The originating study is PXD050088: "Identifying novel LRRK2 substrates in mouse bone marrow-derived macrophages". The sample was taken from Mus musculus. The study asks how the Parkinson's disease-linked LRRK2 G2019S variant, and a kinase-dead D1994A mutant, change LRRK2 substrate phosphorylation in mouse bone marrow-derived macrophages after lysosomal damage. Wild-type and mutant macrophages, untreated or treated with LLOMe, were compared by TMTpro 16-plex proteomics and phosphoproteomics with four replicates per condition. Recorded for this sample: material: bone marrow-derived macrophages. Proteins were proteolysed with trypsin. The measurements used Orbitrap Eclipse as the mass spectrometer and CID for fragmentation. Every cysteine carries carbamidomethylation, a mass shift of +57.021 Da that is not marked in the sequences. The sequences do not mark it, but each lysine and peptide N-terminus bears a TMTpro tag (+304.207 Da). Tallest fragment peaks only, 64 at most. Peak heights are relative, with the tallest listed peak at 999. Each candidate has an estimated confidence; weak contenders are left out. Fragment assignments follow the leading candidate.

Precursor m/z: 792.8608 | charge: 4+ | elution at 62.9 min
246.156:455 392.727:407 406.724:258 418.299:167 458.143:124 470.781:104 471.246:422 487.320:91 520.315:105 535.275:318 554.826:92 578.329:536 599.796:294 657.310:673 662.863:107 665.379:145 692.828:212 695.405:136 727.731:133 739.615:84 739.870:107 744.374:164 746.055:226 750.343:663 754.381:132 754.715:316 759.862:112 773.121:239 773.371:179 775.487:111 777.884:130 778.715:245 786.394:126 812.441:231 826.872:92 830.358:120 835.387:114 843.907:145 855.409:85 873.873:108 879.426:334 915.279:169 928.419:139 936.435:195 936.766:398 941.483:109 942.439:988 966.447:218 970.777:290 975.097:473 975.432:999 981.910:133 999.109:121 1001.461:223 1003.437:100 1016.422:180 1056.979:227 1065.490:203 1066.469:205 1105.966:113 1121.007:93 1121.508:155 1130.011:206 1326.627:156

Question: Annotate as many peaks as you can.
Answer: y2 (246.16), b4^2 (406.72), b1 (418.30), y5^2 (470.78), b5^2 (471.25), y6^2 (520.32), b6^2 (535.28), y7-H3PO4^2 (554.83), b2 (578.33), b7^2 (599.80), b8^2 (657.31), y9-H3PO4^2 (662.86), b9^2 (692.83), KFD internal (695.41), b10^2 (750.34), y11-H3PO4^2 (786.39), b4 (812.44), y11-NH3^2 (826.87), b11^2 (830.36), y11^2 (835.39), y12-H3PO4^2 (843.91), b12^2 (873.87), y13-H3PO4^2 (879.43), y13^2 (928.42), b5 (941.48), b19^3 (975.10), b19^3 iso1 (975.43), b14^2 (981.91), y15-H3PO4^2 (1001.46), b15-H3PO4^2 (1016.42), y16-H3PO4^2 (1065.49), y16-NH3^2 (1105.97), y17-H3PO4^2 (1130.01)

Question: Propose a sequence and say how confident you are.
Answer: LCPHEQEDADCSSES(ph)VKFDAR
Estimated probability: 0.98
Close rivals: none

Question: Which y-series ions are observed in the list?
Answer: y2, y5, y6, y11 and y13.

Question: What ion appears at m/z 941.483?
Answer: m/z: 941.483 | Ion: b5 | Description: the first 5 residues (LCPHE), charge 1+

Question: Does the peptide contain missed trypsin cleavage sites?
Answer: 1: after K17.